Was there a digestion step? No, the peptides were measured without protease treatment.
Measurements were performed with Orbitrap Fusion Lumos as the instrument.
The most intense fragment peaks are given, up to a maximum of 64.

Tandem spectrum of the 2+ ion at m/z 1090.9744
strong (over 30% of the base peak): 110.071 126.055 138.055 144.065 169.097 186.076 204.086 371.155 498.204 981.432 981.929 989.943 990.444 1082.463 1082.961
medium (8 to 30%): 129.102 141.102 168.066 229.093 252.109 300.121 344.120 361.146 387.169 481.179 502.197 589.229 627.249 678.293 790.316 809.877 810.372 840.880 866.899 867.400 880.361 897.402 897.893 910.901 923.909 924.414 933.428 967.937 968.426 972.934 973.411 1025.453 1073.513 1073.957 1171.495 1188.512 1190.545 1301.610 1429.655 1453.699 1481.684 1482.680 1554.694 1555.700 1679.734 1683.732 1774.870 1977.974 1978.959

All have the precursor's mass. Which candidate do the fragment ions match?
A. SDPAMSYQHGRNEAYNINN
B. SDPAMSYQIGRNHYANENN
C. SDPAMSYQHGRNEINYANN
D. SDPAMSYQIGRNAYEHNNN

Candidate D. Matches (b and y ions) = 10 for A, 11 for B, 10 for C and 18 for D.

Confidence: 0.99
Assignments: 990.444 y_17²⁺+i; 981.929 y_17-NH3²⁺+i; 981.432 y_17-NH3²⁺; 1082.961 parent-NH3²⁺+i; 989.943 y_17²⁺; 498.204 y_4; 110.071 immonium H; 371.155 b_4; 1082.463 parent-NH3²⁺; 1188.512 y_10; 1683.732 b_15; 481.179 y_4-NH3; 1171.495 y_10-NH3; 502.197 b_5; 589.229 b_6; 967.937 b_17²⁺; 627.249 y_5; 910.901 b_16²⁺; 229.093 y_2-H2O; 1301.610 y_11; 1555.700 b_14+i; 344.120 y_3-NH3; 1554.694 b_14; 361.146 y_3; 300.121 b_3; 880.361 b_8; 1679.734 y_14; 1429.655 y_12; 678.293 int(PAMSYQ); 387.169 int(PAMS); 790.316 y_6